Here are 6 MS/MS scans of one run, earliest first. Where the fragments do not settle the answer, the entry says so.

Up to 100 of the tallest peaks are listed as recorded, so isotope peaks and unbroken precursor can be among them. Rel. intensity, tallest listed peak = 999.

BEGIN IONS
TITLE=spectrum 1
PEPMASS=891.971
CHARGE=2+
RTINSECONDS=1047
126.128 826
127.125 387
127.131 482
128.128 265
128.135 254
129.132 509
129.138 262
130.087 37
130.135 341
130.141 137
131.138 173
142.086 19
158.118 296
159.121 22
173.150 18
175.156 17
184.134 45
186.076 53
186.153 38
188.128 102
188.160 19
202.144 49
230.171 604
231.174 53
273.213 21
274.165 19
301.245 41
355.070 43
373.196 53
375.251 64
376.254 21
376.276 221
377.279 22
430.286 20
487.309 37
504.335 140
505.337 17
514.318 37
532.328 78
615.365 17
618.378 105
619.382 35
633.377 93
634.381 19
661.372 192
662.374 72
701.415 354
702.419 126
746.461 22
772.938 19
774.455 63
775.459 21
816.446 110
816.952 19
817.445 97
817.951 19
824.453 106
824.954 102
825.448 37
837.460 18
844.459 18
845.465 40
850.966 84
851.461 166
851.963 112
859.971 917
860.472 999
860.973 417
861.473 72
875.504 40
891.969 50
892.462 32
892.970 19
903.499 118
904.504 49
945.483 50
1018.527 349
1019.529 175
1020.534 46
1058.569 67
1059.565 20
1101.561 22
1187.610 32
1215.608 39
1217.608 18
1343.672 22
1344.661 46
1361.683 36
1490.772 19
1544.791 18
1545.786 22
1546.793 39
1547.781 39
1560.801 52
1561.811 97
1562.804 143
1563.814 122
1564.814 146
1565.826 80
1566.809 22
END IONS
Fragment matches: 376.276 y1, 504.335 y2, 618.378 y3, 532.328 b3, 661.372 b4, 774.455 b5, 903.499 b6, 1018.527 b7, 487.309 y2-NH3, 701.415 y4-CH4SO, 816.446 y5-CH4SO, 945.483 y6-CH4SO, 1058.569 y7-CH4SO, 1187.610 y8-CH4SO, 514.318 b3-H2O, 1101.561 b8-CH4SO, 1215.608 b9-CH4SO, 1343.672 b10-CH4SO, 633.377 a4, 746.461 a5, 875.504 a6, 859.971 parent-CH4SO^2+, 891.969 parent^2+, 230.171 tag ion, 126.128 tag reporter, 127.125 tag reporter, 127.131 tag reporter, 128.128 tag reporter, 128.135 tag reporter, 129.132 tag reporter, 129.138 tag reporter, 130.135 tag reporter, 130.141 tag reporter, 131.138 tag reporter, 231.174 tag ion 13C, 377.279 y1 13C, 505.337 y2 13C, 619.382 y3 13C, 634.381 a4 13C, 662.374 b4 13C, 702.419 y4-CH4SO 13C, 775.459 b5 13C, 817.445 y5-CH4SO 13C, 860.472 parent-CH4SO^2+ 13C, 860.973 parent-CH4SO^2+ 13C2, 861.473 parent-CH4SO^2+ 13C3, 904.504 b6 13C, 1019.529 b7 13C, 1020.534 b7 13C2, 1059.565 y7-CH4SO 13C
Assignment: SSK(tmt)ELEDM(ox)NQK(tmt) [99%]
Modified residues: a TMT 6/10/11-plex tag on K3, oxidation on M8 and a TMT 6/10/11-plex tag on K11
Calculated monoisotopic mass: 1781.9235 Da
Bond coverage: 8 of 10

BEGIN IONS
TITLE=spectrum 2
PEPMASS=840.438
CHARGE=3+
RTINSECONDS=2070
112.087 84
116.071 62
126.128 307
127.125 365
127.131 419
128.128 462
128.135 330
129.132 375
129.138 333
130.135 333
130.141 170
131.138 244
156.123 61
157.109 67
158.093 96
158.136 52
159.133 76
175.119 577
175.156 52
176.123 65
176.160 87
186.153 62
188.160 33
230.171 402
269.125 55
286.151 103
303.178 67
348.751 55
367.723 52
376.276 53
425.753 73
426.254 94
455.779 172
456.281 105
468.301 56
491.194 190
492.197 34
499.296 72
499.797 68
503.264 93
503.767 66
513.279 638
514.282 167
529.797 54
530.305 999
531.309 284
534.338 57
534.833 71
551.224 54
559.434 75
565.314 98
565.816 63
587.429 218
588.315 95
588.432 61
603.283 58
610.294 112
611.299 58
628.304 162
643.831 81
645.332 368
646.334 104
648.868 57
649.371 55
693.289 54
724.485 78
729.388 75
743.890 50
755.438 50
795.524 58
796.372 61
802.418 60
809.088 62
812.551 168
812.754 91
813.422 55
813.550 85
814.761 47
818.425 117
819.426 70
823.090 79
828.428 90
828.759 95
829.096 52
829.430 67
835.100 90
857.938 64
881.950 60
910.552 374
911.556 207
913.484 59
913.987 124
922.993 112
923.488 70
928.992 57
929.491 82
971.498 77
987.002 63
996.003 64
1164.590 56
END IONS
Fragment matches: 175.119 y1, 303.178 y2, 530.305 y4, 645.332 y5, 587.429 b1, 724.485 b2, 795.524 b3, 910.552 b4, 455.779 b4^2+, 499.296 b5^2+, 648.868 b8^2+, 157.109 y1-H2O, 158.093 y1-NH3, 286.151 y2-NH3, 513.279 y4-NH3, 628.304 y5-NH3, 603.283 y10-H2O^2+, 796.372 y14-H2O^2+, 928.992 b13-H2O^2+, 1164.590 b17-NH3^2+, 559.434 a1, 112.087 imm(R-NH3), 230.171 tag ion, 126.128 tag reporter, 127.125 tag reporter, 127.131 tag reporter, 128.128 tag reporter, 128.135 tag reporter, 129.132 tag reporter, 129.138 tag reporter, 130.135 tag reporter, 130.141 tag reporter, 131.138 tag reporter, 176.123 y1 13C, 456.281 b4^2+ 13C, 499.797 b5^2+ 13C, 514.282 y4-NH3 13C, 531.309 y4 13C, 588.432 b1 13C, 646.334 y5 13C, 649.371 b8^2+ 13C, 911.556 b4 13C, 929.491 b13-H2O^2+ 13C
Assignment: (tmt)-K(tmt)HADSVAELGEQIDNLQR and a calcium ion in place of two protons (+37.947 Da), position not fixed by the fragments [90%]

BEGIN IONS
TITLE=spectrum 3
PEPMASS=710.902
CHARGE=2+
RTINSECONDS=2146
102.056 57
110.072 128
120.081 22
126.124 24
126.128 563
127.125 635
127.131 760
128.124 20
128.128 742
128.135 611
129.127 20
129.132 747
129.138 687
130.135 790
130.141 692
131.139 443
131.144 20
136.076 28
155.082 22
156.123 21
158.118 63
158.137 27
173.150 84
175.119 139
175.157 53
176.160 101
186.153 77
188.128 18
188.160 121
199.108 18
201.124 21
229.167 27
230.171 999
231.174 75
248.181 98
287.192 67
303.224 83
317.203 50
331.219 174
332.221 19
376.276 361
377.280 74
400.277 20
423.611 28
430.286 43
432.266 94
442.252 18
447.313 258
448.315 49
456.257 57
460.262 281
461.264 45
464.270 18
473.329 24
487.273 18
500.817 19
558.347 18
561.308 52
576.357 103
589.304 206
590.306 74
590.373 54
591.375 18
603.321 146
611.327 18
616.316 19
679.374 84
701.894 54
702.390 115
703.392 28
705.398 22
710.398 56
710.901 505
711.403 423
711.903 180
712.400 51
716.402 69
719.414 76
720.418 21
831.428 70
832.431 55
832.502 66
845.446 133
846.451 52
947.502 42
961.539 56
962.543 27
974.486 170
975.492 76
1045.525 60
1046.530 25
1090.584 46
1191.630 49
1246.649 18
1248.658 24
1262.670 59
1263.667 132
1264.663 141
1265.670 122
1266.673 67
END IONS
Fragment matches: 376.276 y1, 447.313 y2, 576.357 y3, 719.414 y4, 832.502 y5, 961.539 y6, 1090.584 y7, 331.219 b1, 460.262 b2, 589.304 b3, 702.390 b4, 845.446 b5, 974.486 b6, 1045.525 b7, 430.286 y2-NH3, 558.347 y3-H2O, 442.252 b2-H2O, 303.224 a1, 432.266 a2, 561.308 a3, 701.894 parent-H2O^2+, 710.901 parent^2+, 102.056 imm(E), 230.171 tag ion, 126.124 tag reporter, 126.128 tag reporter, 127.125 tag reporter, 127.131 tag reporter, 128.124 tag reporter, 128.128 tag reporter, 128.135 tag reporter, 129.127 tag reporter, 129.132 tag reporter, 129.138 tag reporter, 130.135 tag reporter, 130.141 tag reporter, 131.139 tag reporter, 131.144 tag reporter, 231.174 tag ion 13C, 332.221 b1 13C, 377.280 y1 13C, 448.315 y2 13C, 461.264 b2 13C, 590.306 b3 13C, 703.392 b4 13C, 711.403 parent^2+ 13C, 711.903 parent^2+ 13C2, 712.400 parent^2+ 13C3, 720.418 y4 13C, 846.451 b5 13C, 962.543 y6 13C, 975.492 b6 13C, 1046.530 b7 13C
Assignment: (tmt)-TEELE(me)EAK(tmt) [75%] / (tmt)-TEE(me)LEEAK(tmt) [10%]

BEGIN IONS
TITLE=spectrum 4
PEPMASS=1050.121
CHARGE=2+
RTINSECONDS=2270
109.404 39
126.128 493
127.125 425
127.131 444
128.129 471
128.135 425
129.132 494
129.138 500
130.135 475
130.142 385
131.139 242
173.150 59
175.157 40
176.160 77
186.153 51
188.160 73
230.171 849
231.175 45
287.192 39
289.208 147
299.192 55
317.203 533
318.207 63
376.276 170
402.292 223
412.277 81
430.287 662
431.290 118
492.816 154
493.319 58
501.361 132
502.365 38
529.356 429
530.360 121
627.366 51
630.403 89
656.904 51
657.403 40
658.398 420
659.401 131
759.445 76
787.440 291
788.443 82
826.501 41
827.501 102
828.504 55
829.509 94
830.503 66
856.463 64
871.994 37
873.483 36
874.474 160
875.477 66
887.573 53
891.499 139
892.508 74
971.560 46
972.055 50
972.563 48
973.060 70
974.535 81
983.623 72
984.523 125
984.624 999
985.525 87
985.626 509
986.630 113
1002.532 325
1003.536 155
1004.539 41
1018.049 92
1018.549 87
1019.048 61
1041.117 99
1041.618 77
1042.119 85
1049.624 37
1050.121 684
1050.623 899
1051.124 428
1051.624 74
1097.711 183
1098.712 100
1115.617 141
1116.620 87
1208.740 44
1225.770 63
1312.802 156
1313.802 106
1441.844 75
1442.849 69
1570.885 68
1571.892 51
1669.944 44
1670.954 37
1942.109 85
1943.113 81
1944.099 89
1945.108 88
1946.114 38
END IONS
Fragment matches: 376.276 y1, 887.573 y4, 984.624 y5, 1097.711 y6, 1225.770 y7, 1312.802 y8, 656.904 y8^2+, 1441.844 y9, 1570.885 y10, 1669.944 y11, 317.203 b1, 430.287 b2, 529.356 b3, 658.398 b4, 787.440 b5, 874.474 b6, 1002.532 b7, 1115.617 b8, 1208.740 y7-NH3, 412.277 b2-H2O, 856.463 b6-H2O, 984.523 b7-H2O, 289.208 a1, 402.292 a2, 501.361 a3, 630.403 a4, 759.445 a5, 974.535 a7, 1041.117 parent-H2O^2+, 1050.121 parent^2+, 230.171 tag ion, 126.128 tag reporter, 127.125 tag reporter, 127.131 tag reporter, 128.129 tag reporter, 128.135 tag reporter, 129.132 tag reporter, 129.138 tag reporter, 130.135 tag reporter, 130.142 tag reporter, 131.139 tag reporter, 231.175 tag ion 13C, 318.207 b1 13C, 431.290 b2 13C, 502.365 a3 13C, 530.360 b3 13C, 657.403 y8^2+ 13C, 659.401 b4 13C, 788.443 b5 13C, 875.477 b6 13C, 985.525 b7-H2O 13C, 985.626 y5 13C, 986.630 y5 13C2, 1003.536 b7 13C, 1004.539 b7 13C2, 1041.618 parent-H2O^2+ 13C, 1042.119 parent-H2O^2+ 13C2, 1050.623 parent^2+ 13C, 1051.124 parent^2+ 13C2, 1051.624 parent^2+ 13C3, 1098.712 y6 13C, 1116.620 b8 13C, 1313.802 y8 13C, 1442.849 y9 13C, 1571.892 y10 13C, 1670.954 y11 13C
Assignment: (tmt)-SLVEESQLPD(-h2o)GK(tmt)K(tmt) [90%]
Modified residues: a TMT 6/10/11-plex tag on the N-terminus, dehydration on D10, a TMT 6/10/11-plex tag on K12 and a TMT 6/10/11-plex tag on K13
Calculated monoisotopic mass: 2098.2243 Da
Bond coverage: 10 of 12

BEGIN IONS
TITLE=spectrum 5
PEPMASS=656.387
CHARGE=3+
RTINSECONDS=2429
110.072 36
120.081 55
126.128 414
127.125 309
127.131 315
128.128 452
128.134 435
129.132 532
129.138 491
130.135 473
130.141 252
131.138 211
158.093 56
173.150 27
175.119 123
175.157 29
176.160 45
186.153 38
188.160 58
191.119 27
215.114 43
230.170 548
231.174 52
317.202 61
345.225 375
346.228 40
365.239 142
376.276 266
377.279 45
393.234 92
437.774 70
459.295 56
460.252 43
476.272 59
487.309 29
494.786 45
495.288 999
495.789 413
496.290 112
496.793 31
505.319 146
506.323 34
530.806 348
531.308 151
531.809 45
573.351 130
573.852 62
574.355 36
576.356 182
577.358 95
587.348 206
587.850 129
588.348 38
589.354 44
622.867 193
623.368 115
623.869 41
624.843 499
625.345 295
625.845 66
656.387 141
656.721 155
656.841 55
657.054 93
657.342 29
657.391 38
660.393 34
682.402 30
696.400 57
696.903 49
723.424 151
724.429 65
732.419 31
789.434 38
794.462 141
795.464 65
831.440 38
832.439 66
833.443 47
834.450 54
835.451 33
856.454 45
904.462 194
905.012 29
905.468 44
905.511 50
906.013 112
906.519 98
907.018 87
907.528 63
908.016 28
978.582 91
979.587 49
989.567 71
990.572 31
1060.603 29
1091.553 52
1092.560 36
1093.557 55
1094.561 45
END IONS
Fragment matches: 376.276 y1, 505.319 y2, 576.356 y3, 723.424 y4, 794.462 y5, 978.582 y7, 317.202 b1, 437.774 b4^2+, 989.567 b5, 495.288 b5^2+, 1060.603 b6, 530.806 b6^2+, 587.348 b7^2+, 622.867 b8^2+, 696.400 b9^2+, 487.309 y2-H2O, 656.387 parent^3+, 120.081 imm(F), 230.170 tag ion, 126.128 tag reporter, 127.125 tag reporter, 127.131 tag reporter, 128.128 tag reporter, 128.134 tag reporter, 129.132 tag reporter, 129.138 tag reporter, 130.135 tag reporter, 130.141 tag reporter, 131.138 tag reporter, 231.174 tag ion 13C, 377.279 y1 13C, 495.789 b5^2+ 13C, 496.290 b5^2+ 13C2, 496.793 b5^2+ 13C3, 506.323 y2 13C, 531.308 b6^2+ 13C, 531.809 b6^2+ 13C2, 577.358 y3 13C, 587.850 b7^2+ 13C, 588.348 b7^2+ 13C2, 623.368 b8^2+ 13C, 623.869 b8^2+ 13C2, 656.721 parent^3+ 13C, 657.054 parent^3+ 13C2, 657.391 parent^3+ 13C3, 696.903 b9^2+ 13C, 724.429 y4 13C, 795.464 y5 13C, 979.587 y7 13C, 990.572 b5 13C
Assignment: (tmt)-SAK(tmt)EDAIAFAEK(tmt) [99%]
Modified residues: a TMT 6/10/11-plex tag on the N-terminus, a TMT 6/10/11-plex tag on K3 and a TMT 6/10/11-plex tag on K12
Calculated monoisotopic mass: 1966.1344 Da
Bond coverage: 9 of 11

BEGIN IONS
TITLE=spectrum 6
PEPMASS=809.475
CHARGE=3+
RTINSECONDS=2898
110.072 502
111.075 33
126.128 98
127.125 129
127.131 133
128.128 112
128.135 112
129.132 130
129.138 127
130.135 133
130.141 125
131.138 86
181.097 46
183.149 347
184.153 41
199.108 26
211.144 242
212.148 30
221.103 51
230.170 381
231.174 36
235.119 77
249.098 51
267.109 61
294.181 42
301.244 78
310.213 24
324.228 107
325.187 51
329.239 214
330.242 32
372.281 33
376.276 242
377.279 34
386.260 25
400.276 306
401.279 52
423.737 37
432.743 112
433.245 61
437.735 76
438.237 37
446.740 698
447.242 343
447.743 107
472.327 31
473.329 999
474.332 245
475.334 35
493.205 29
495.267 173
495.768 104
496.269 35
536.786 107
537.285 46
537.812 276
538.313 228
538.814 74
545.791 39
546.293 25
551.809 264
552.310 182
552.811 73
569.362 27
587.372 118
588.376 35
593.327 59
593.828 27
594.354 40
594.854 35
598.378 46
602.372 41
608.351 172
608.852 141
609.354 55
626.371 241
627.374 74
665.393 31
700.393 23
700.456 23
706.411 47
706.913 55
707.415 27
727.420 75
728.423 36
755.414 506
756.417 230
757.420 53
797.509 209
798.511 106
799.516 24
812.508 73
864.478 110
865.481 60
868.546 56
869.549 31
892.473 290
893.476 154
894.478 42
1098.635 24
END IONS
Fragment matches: no ion series assigned
Assignment: unknown

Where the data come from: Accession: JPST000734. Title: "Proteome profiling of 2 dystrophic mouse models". The sample was obtained from Mus musculus. Sample conditions: strain: C57BL/6 background; material: tibialis anterior muscle; health: mixed: healthy and Duchenne muscular dystrophy models; time: 16 weeks of age; multiplexed genotypes: wild type, mdx, mdx52 (3 mice each); fraction: IEF fraction 63. Digestion was done with trypsin. The peptide ions were fragmented by HCD; the mass spectrometer was Q Exactive.